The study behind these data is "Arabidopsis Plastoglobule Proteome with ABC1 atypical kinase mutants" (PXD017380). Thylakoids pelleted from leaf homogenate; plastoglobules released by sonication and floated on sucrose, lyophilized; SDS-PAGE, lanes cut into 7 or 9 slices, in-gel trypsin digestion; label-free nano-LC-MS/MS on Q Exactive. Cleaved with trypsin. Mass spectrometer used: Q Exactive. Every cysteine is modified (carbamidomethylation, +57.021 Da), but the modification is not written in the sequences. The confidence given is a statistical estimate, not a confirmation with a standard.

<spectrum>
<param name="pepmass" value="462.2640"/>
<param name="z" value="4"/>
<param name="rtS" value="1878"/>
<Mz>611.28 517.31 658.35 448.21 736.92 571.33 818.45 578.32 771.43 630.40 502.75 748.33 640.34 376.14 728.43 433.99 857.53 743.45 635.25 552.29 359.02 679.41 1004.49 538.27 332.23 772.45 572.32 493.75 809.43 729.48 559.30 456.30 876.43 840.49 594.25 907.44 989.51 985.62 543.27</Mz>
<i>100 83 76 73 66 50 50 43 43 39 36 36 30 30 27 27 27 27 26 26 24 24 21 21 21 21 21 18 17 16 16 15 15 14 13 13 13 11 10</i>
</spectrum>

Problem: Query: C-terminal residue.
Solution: K = lysine.

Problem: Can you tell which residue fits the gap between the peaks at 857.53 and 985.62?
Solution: Here the gap is 128.09, a match for lysine (K) with its residue mass of 128.09.

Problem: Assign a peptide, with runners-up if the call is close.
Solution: IPYDMQLKQVLANGKK (99%)

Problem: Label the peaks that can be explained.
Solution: 517.31 (y5); 736.92 (y13++); 818.45 (y14++); 578.32 (y15+++); 630.40 (y6); 748.33 (b6); 433.99 (y15++++); 857.53 (y8); 635.25 (internal-PYDMQ); 679.41 (y12++); 332.23 (y3); 559.30 (b9++); 840.49 (y8-NH3); 989.51 (b8); 985.62 (y9)